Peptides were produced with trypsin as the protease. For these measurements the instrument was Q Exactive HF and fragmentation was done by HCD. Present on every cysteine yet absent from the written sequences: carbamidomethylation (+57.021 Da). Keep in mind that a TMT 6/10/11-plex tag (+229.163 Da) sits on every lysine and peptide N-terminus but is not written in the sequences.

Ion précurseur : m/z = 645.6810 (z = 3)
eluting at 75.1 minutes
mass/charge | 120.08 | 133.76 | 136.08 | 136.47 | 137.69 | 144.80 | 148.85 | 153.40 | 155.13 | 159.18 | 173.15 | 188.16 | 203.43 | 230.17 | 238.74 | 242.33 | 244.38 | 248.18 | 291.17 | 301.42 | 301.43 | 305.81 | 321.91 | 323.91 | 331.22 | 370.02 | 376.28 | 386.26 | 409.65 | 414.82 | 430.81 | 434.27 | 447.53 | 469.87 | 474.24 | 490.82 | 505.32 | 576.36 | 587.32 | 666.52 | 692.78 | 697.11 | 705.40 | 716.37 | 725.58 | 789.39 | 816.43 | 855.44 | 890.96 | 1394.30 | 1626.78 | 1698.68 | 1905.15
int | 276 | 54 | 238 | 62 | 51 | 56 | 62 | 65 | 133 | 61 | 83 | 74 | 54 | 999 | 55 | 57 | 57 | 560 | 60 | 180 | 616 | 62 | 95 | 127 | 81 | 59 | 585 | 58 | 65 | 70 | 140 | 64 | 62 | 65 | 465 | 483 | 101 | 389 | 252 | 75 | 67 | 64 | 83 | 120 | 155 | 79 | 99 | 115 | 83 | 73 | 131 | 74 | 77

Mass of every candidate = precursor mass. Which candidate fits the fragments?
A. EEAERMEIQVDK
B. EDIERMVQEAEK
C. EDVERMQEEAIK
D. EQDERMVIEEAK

Pick B, EDIERMVQEAEK.

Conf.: confident, 99%
Labelled peaks: 230.17 whole tag | 331.22 a1 | 376.28 y1 | 474.24 b2 | 505.32 y2 | 576.36 y3 | 587.32 b3 | 705.40 y4 | 716.37 b4 | 816.43 y5-NH3 | 855.44 b5-NH3